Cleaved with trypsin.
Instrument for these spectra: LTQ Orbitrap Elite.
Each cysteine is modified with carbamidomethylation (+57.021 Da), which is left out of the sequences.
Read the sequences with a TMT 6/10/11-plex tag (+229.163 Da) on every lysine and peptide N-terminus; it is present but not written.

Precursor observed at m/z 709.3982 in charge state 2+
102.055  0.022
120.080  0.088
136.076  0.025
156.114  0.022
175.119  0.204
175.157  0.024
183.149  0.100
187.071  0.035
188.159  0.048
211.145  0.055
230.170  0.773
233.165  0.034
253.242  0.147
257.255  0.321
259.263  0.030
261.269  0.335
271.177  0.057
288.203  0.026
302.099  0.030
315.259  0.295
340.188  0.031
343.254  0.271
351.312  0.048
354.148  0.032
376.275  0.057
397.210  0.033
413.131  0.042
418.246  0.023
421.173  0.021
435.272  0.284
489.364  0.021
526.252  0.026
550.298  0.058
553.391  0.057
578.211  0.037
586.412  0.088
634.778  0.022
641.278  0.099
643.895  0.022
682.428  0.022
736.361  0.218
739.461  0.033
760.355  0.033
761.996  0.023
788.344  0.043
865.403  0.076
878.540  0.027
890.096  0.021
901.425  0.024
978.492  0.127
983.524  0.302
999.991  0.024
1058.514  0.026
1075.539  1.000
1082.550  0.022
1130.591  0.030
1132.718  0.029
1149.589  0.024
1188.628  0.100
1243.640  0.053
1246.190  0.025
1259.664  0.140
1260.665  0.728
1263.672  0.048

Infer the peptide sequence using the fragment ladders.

The uncharged mass of the precursor at m/z 709.3982 (2+) is 1416.782 Da.

Reading the y ions from the C-terminus, with water plus a proton (19.018) as the start:
y1 175.119: +156.101 = R
y2 288.203: +113.084 = L/I
y3 435.272: +147.069 = F
y4 550.298: +115.026 = D
y(n) 736.361: +186.063 = possibly W, or A + D, or E + G
y(n) 865.403: +129.042 = E
y(n) 978.492: +113.089 = L/I
y(n) 1075.539: +97.047 = P
Intact peptide (MH+) less the final y ion: 342.25 = L/I with the terminal +229.16

b ions in order from the N-terminus, measured from a proton (1.007):
b1 343.254: +342.247 = L/I with the terminal +229.16
b3 553.391: +210.137 = possibly L/I + P
b4 682.428: +129.037 = E
b5 739.461: +57.033 = G
b7 983.524: +244.063 = possibly D + E
b8 1130.591: +147.067 = F
Last b ion to whole peptide (MH+, less water): 269.19 = possibly L/I + R

Joining the ladders at b 739.461 and y 550.298: 129.04 = E

matched_peptide = LPIEGEDFIR; calculated_mass = 1416.782 Da. These steps cannot tell L from I.

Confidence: confident, 99%
Peak assignments: {"immonium E": 102.055, "immonium F": 120.080, "y(1)": 175.119, "int PI-28": 183.149, "int EG": 187.071, "int PI": 211.145, "intact tag": 230.170, "y(2)-17": 271.177, "y(2)": 288.203, "int GED": 302.099, "a(1)": 315.259, "int PIE": 340.188, "b(1)": 343.254, "int PIEG": 397.210, "y(3)-17": 418.246, "y(3)": 435.272, "int PIEGE": 526.252, "y(4)": 550.298, "b(3)": 553.391, "int PIEGED": 641.278, "b(4)": 682.428, "y(6)": 736.361, "b(5)": 739.461, "y(7)": 865.403, "y(8)": 978.492, "b(7)": 983.524, "y(9)-17": 1058.514, "y(9)": 1075.539, "b(8)": 1130.591}